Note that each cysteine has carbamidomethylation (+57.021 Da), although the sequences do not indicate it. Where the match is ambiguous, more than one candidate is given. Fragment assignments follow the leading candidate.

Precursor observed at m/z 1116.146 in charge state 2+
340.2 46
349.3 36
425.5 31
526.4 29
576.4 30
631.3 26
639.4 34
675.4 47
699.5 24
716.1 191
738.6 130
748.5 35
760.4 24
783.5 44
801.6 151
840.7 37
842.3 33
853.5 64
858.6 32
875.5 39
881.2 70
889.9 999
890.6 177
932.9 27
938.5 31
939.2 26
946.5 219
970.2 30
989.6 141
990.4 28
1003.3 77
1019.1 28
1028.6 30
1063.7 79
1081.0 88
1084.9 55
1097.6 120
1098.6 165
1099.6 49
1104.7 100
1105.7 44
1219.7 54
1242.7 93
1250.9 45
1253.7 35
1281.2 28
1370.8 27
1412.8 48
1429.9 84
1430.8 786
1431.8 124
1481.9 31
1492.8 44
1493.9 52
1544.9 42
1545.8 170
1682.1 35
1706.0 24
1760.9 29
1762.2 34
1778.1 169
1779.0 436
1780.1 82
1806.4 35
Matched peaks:
b3: 340.2
a4: 425.5
y4: 526.4
y5: 639.4
y12 2+: 716.1
y6: 738.6
b7-H2O: 783.5
b7: 801.6
y7: 853.5
y15 2+: 889.9
y16 2+: 946.5
y8: 989.6
y17 2+: 1003.3
y9: 1104.7
y9 13C: 1105.7
y10: 1219.7
b11: 1242.7
y12-H2O: 1412.8
y12: 1430.8
y12 13C: 1431.8
b13: 1493.9
y13: 1545.8
b15: 1706.0
y15-H2O: 1760.9
y15: 1779.0
y15 13C: 1780.1
Interpretation: ILLIPK(+8)DPNDDK(+8)DVIVEIR(+10) (very strong, 99%)
Chemical formula: C81[13C]18H169N17[15N]8O31 | Share of listed intensity explained: 68% | Source protein: Peptide chain release factor 1 (prfA, A6QIW2) | Position in protein: 97-115

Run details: The sample was taken from Staphylococcus aureus subsp. aureus str. Newman. The sample: strain: Newman; material: cells; medium: chemically defined medium without methionine; treatment: methionine addition after methionine deprivation; dose: 10 mM methionine. The proteins were cleaved with trypsin. Expect fragment mass errors of up to 0.5 m/z.